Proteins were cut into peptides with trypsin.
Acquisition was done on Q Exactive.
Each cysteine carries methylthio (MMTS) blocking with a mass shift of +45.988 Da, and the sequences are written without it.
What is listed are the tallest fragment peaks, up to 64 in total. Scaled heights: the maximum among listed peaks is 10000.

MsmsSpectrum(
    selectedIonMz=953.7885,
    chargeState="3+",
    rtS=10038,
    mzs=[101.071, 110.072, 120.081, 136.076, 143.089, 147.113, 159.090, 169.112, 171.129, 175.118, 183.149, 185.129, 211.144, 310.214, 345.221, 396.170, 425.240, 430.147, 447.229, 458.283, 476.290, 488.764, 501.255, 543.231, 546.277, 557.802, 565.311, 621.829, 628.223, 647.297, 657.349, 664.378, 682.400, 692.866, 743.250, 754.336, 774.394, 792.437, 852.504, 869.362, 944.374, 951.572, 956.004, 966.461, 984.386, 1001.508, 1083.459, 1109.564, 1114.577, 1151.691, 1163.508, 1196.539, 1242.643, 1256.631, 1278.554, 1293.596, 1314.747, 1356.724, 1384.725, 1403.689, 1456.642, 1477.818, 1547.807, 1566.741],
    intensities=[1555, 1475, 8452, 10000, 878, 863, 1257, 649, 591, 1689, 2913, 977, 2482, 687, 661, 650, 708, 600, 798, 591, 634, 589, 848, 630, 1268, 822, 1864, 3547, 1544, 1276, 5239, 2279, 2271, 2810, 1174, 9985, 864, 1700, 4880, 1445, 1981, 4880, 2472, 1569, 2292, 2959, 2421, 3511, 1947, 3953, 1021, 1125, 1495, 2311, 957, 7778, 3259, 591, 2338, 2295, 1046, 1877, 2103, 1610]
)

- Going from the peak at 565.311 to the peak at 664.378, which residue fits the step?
  Subtraction gives 99.067, which matches the residue mass of valine (V) (99.068).

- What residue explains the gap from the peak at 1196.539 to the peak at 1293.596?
  They sit 97.057 apart, and that matches proline (P) (residue mass 97.053).

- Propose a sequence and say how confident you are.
  - HGGLSLVQTTDFFYPLVDDPYMMGR: 99%

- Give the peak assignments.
  101.071 → imm(Q)
110.072 → imm(H)
120.081 → imm(F)
136.076 → imm(Y)
175.118 → y1
183.149 → int(PL-CO)
211.144 → int(PL)
310.214 → int(PLV)
425.240 → int(PLVD)
488.764 → b10-H2O++
546.277 → b11-H2O++
565.311 → b6
647.297 → y11++
664.378 → b7
754.336 → y6
792.437 → b8
869.362 → y7
984.386 → y8
1083.459 → y9
1109.564 → b11
1196.539 → y10
1256.631 → b12
1293.596 → y11
1403.689 → b13
1456.642 → y12
1566.741 → b14
Probably mixed in: AALERPFTDLQAAYYSIVGLHSLGLR, charge 3, m/z 954.51; its peaks: y3 345.221, y6 682.400, y8 852.504, y9 951.572, b9 1001.508, y11 1151.691, b11 1242.643, y12 1314.747, b13 1384.725, y13 1477.818